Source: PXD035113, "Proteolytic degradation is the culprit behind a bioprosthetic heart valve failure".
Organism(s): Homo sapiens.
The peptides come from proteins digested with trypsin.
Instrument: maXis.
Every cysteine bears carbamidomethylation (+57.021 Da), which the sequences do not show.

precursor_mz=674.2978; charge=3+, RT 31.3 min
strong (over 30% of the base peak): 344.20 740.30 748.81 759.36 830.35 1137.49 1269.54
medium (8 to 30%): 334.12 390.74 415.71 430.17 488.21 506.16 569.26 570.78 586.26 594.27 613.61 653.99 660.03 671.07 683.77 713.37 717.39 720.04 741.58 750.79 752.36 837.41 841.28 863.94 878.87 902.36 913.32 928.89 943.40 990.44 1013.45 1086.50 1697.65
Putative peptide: FTIYNNMFCAGFHEGGR - 0.90
Calculated mass: 2019.8720 Da
Precursor mass error: -0.2 ppm
Explained intensity: 49%
Protein match: Coagulation factor IX (F9, P00740)
Protein's organism: Homo sapiens
Stretches of unproven order: F1-I3, N5-M7, G11-R17
Peak annotations:
- y(13)(2+), 748.81
- y(14)(2+), 830.35
- y(7), 759.36
- b(3)-H2O, 344.20
- y(10), 1137.49
- y(13)-NH3(2+), 740.30
- y(10)(2+), 569.26
- y(8)(2+), 415.71
- y(9), 990.44
- b(8)-H2O, 1013.45
- y(16)-NH3(2+), 928.89